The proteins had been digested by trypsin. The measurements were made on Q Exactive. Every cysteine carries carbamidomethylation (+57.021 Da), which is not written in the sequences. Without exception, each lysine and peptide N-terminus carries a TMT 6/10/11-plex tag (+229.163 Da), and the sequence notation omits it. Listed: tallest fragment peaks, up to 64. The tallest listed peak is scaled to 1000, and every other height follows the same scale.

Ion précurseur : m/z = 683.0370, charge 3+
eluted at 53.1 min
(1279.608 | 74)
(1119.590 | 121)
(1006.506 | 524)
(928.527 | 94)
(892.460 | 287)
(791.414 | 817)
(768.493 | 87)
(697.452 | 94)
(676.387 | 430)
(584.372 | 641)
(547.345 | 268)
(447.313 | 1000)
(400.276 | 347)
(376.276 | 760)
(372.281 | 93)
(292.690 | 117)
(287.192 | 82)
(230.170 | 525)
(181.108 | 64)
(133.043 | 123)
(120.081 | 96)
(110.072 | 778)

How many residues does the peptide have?
Residue count: 14.

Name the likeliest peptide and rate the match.
GLFEDTNLCAIHAK
Probability correct: 99%

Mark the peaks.
447.31 y2 | 791.41 b5 | 110.07 imm(H) | 376.28 y1 | 584.37 y3 | 230.17 cleaved tag | 1006.51 b7 | 676.39 b4 | 400.28 b2 | 892.46 b6 | 547.35 b3 | 133.04 imm(C(cam)) | 1119.59 b8 | 292.69 y3 2+ | 120.08 imm(F) | 697.45 y4 | 928.53 y6 | 372.28 a2 | 768.49 y5 | 287.19 b1

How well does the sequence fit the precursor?
The deviation from the calculated m/z of 683.0397 is -4.0 ppm.

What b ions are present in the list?
b1, b2, b3, b4, b5, b6, b7 and b8.

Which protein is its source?
Histone H3.3 (h3f3a, Q6PI20), residues 103 to 116; number of other genes with the same peptide: 4.

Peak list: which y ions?
y1, y2, y3, y4, y5 and y6.